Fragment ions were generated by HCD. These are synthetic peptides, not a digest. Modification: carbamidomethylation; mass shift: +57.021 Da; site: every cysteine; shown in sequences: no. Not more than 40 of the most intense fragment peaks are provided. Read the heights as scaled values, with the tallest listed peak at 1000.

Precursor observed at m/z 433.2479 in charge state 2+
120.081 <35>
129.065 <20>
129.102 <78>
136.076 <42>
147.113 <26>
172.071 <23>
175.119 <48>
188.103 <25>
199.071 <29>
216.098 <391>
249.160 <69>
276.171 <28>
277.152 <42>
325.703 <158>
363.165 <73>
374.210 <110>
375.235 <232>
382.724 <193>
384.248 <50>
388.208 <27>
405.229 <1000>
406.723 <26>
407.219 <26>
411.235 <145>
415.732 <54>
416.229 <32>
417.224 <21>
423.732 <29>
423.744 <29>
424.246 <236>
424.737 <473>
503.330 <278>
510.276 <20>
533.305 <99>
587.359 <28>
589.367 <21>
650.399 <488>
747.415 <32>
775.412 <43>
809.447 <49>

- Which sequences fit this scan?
  1. TNFKSIR | confident

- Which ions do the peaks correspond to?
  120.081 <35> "F immonium"
129.065 <20> "n/a"
129.102 <78> "n/a"
136.076 <42> "n/a"
147.113 <26> "n/a"
172.071 <23> "n/a"
175.119 <48> "y1"
188.103 <25> "a2"
199.071 <29> "b2-17"
216.098 <391> "b2"
249.160 <69> "n/a"
276.171 <28> "internal FK"
277.152 <42> "n/a"
325.703 <158> "y5^2"
363.165 <73> "b3"
374.210 <110> "y6-17^2"
375.235 <232> "y3"
382.724 <193> "y6^2"
384.248 <50> "n/a"
388.208 <27> "n/a"
405.229 <1000> "n/a"
406.723 <26> "n/a"
407.219 <26> "n/a"
411.235 <145> "n/a"
415.732 <54> "n/a"
416.229 <32> "n/a"
417.224 <21> "n/a"
423.732 <29> "n/a"
423.744 <29> "n/a"
424.246 <236> "parent-18^2"
424.737 <473> "parent-17^2"
503.330 <278> "y4"
510.276 <20> "n/a"
533.305 <99> "n/a"
587.359 <28> "n/a"
589.367 <21> "n/a"
650.399 <488> "y5"
747.415 <32> "y6-17"
775.412 <43> "n/a"
809.447 <49> "n/a"

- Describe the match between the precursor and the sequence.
  Error -0.6 ppm vs. calculated m/z 433.2482.